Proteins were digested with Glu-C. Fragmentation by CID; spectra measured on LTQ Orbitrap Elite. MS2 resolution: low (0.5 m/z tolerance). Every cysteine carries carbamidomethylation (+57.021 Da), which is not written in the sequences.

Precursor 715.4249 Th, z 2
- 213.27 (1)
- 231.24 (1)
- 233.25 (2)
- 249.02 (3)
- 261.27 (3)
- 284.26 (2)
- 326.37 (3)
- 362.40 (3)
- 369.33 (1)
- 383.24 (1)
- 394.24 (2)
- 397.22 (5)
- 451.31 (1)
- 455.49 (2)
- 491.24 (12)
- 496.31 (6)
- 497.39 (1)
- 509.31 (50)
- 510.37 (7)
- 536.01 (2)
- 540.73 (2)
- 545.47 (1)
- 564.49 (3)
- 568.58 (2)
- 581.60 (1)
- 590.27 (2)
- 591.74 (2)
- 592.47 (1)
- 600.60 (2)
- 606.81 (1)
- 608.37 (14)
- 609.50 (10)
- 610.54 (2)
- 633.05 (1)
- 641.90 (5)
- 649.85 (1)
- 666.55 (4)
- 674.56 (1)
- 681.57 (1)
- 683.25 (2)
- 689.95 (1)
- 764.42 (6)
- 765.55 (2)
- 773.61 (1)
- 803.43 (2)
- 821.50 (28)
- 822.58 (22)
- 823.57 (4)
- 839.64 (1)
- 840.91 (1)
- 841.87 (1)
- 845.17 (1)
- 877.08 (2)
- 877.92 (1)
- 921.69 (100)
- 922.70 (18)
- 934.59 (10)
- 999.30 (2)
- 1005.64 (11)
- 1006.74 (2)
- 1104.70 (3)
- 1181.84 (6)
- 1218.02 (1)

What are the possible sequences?
VLLVAIGRVPYTE (99%)

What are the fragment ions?
509.31 [y4], 608.37 [y5], 764.42 [y6], 821.50 [y7], 934.59 [y8], 1005.64 [y9], 1104.70 [y10], 326.37 [b3], 496.31 [b5], 666.55 [b7], 921.69 [b9], 1181.84 [b11], 491.24 [y4-H2O], 590.27 [y5-H2O], 803.43 [y7-H2O], 497.39 [b5+i], 510.37 [y4+i], 765.55 [y6+i], 922.70 [b9+i], 1006.74 [y9+i]

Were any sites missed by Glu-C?
Count: 0.

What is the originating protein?
Dihydrolipoyl dehydrogenase, mitochondrial (dld1, O00087), residues 310 to 322.

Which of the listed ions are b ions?
b3, b5, b7, b9 and b11.

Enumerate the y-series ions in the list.
y4, y5, y6, y7, y8, y9 and y10.